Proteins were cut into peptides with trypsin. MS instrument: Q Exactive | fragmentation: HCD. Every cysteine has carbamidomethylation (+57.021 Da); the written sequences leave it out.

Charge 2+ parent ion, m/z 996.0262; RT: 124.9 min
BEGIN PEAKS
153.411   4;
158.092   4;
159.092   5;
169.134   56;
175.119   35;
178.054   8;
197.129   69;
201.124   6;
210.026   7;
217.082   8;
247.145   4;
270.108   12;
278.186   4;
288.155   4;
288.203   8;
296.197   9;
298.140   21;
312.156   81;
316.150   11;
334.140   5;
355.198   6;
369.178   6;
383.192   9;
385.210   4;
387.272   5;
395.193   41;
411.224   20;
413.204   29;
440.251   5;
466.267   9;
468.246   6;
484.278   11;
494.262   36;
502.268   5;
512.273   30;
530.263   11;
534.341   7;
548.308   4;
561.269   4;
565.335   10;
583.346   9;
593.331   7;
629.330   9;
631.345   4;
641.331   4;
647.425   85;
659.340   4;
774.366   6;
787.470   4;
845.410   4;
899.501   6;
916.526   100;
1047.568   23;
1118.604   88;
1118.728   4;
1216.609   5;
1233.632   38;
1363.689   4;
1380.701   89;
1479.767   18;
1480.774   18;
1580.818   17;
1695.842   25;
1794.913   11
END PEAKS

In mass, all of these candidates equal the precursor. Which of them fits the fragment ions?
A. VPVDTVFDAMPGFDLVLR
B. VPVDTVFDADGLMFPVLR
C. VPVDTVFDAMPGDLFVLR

Selected: C, VPVDTVFDAMPGDLFVLR. Matched b and y ion counts: 16 for A, 15 for B and 18 for C.

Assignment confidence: confident, 99%
What each peak is:
158.092 y(1)-17
169.134 a(2)
175.119 y(1)
197.129 b(2)
201.124 int. TV
217.082 int. DT
247.145 int. VF
270.108 int. PGD
278.186 b(3)-18
288.203 y(2)
296.197 b(3)
298.140 int. VDT-18
312.156 int. PVD
316.150 int. VDT
334.140 int. FDA
383.192 int. PGDL
387.272 y(3)
411.224 b(4)
413.204 int. PVDT
484.278 a(5)
494.262 b(5)-18
512.273 b(5)
530.263 int. PGDLF
534.341 y(4)
593.331 b(6)-18
629.330 int. PGDLFV
647.425 y(5)
659.340 int. PVDTVF
899.501 y(8)-17
916.526 y(8)
1047.568 y(9)
1118.604 y(10)
1216.609 y(11)-17
1233.632 y(11)
1380.701 y(12)
1479.767 y(13)
1480.774 y(13)+i
1580.818 y(14)
1695.842 y(15)
1794.913 y(16)